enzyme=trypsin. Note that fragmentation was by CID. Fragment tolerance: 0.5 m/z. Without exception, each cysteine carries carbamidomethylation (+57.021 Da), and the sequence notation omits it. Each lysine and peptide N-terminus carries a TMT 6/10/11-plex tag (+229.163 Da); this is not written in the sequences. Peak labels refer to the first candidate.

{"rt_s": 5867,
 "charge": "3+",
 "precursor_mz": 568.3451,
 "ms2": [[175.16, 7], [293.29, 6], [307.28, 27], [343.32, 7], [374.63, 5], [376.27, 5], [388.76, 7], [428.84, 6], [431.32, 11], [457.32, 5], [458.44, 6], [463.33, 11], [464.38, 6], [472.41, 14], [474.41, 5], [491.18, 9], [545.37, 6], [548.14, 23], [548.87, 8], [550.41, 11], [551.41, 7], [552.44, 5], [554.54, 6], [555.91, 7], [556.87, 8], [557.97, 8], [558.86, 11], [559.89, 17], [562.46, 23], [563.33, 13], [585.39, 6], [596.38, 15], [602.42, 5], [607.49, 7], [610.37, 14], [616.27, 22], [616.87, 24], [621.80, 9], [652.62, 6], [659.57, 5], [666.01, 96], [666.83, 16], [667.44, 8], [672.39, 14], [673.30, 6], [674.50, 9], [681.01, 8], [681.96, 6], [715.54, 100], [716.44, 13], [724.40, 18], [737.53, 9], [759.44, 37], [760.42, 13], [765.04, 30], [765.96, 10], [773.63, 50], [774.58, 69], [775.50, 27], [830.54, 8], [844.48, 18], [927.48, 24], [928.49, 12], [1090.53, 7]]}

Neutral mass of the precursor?
1702.013 Da. Working: subtract the proton mass 1.00728 from the m/z, then multiply by 3.

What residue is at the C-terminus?
Arginine (R)

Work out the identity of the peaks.
175.16: y1; 293.29: y5++; 307.28: b3++; 343.32: b1; 388.76: b4++; 457.32: b2; 472.41: y4; 559.89: b8++; 562.46: parent-H2O+++; 596.38: b3-NH3; 607.49: b9-H2O++; 616.27: b9++; 666.01: b10++; 672.39: y6; 673.30: y6 isotope; 681.01: y12++; 715.54: b11++; 759.44: y7; 760.42: y7 isotope; 765.04: b12++; 830.54: y8; 927.48: y9; 928.49: y9 isotope; 1090.53: y10

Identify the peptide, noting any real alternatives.
LNRYPASSLVVVR (near certain, 99%)

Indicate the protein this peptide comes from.
Transmembrane protein 59 (TMEM59, Q9BXS4), residues 288 to 300.

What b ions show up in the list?
b1, b2, b3, b4, b8, b9, b10, b11 and b12.

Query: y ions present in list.
y1, y4, y5, y6, y7, y8, y9, y10 and y12.

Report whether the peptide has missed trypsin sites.
Missed cleavage count: 1; located after R3.